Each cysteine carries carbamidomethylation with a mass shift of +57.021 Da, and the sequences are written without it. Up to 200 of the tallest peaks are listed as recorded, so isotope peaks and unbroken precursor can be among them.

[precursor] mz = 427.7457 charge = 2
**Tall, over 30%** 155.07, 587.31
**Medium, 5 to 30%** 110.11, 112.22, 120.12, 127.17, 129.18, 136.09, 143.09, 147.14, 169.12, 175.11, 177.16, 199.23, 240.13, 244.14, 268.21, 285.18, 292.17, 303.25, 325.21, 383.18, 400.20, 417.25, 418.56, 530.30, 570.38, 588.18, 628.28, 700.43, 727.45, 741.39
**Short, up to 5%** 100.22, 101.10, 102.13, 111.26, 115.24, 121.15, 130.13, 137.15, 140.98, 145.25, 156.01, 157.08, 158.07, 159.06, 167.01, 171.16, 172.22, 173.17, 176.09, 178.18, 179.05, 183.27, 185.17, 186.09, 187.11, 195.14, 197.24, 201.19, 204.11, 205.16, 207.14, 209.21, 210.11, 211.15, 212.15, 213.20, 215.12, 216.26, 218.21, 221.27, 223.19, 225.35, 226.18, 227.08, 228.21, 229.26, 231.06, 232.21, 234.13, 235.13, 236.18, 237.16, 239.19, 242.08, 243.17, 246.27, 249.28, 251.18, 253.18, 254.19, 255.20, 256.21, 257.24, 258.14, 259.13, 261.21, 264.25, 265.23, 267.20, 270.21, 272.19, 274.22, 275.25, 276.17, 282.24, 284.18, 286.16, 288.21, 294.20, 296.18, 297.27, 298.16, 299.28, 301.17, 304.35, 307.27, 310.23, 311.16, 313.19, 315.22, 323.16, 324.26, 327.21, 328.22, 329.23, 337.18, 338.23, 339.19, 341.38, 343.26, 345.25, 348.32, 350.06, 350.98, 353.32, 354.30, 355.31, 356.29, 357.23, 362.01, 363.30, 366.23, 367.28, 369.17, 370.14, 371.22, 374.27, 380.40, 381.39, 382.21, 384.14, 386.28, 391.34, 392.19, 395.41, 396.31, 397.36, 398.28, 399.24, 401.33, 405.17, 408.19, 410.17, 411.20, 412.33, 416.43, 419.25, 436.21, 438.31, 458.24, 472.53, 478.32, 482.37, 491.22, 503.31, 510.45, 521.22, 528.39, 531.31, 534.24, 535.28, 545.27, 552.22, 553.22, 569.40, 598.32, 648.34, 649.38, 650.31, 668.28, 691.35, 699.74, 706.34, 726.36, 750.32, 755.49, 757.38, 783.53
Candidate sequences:
1) [Delta:H(2)C(2)]-AGIGINAGR 90%
Intensity explained: 41%
Bond coverage: 7 of 8
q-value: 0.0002
Neutral mass: 853.477 Da
Stretches of unproven order: A1-G2
Explained peaks:
y1 175.11
y2 232.21
y3 303.25
y4 417.25
y5 530.30
y6 587.31
y7 700.43
b2 155.07
b3 268.21
b4 325.21
b6 552.22
y1-H2O 157.08
y1-NH3 158.07
y2-NH3 215.12
y4-NH3 400.20
b6-NH3 535.28
a2 127.17
a3 240.13
y4-NH3 isotope 401.33
y5 isotope 531.31
y6 isotope 588.18

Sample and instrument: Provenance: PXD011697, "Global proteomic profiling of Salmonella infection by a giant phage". The specimen is from Salmonella phage SPN3US. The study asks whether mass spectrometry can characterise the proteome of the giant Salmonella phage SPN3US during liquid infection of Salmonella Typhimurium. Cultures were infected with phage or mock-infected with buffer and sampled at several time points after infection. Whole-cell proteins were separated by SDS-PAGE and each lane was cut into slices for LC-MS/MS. The sample: material: cells; medium: M9CA medium with glucose. Protease used: trypsin. Run on Orbitrap Fusion Lumos. The fragment scans are low resolution (about ±0.5 m/z).